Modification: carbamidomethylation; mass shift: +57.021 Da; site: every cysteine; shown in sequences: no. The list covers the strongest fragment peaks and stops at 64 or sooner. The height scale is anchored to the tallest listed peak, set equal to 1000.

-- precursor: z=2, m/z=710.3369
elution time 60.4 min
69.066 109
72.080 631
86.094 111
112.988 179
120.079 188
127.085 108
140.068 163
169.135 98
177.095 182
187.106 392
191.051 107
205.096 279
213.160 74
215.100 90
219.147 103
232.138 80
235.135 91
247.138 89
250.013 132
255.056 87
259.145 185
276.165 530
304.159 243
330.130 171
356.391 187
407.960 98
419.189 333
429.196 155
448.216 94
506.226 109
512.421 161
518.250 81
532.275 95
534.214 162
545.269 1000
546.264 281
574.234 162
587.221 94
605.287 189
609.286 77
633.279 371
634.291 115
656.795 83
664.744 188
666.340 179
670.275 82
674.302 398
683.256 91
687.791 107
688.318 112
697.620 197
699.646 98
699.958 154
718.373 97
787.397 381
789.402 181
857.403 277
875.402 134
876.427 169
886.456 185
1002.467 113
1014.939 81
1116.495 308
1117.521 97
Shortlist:
* GFVDDVIEPGDTR - 99%
Modified residues: none
Elemental formula: C61H94N16O23
Theoretical neutral mass: 1418.6678 Da
Error: -6.0 ppm
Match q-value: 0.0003
Order not fixed by the main ion series: G1-F2, G10-D11, T12-R13
Peaks accounted for: {"imm(V)": 72.080, "imm(L/I)": 86.094, "imm(F)": 120.079, "VD-CO internal": 187.106, "b2+": 205.096, "VI internal": 213.160, "VD internal": 215.100, "y2-NH3+": 259.145, "y2+": 276.165, "b3+": 304.159, "b4+": 419.189, "VDDV internal": 429.196, "y4+": 448.216, "b5+": 534.214, "y5+": 545.269, "a6+": 605.287, "b6+": 633.279, "y6+": 674.302, "y7+": 787.397, "b8-H2O+": 857.403, "b8+": 875.402, "y8+": 886.456, "y10+": 1116.495}

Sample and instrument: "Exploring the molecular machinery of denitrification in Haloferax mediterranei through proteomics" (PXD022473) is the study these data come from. Source organism: Haloferax mediterranei ATCC 33500. Membrane pellet solubilised with Triton X-100, enriched by DEAE-Sepharose then Q-Sepharose; TCA precipitation, reduction, alkylation, trypsin in-solution digestion, C18 desalting; Agilent 1290 LC with AdvanceBio peptide mapping column, 6550 QTOF, positive ESI, Auto MS/MS top 20. Cleaved with trypsin. Fragment ions were generated by CID.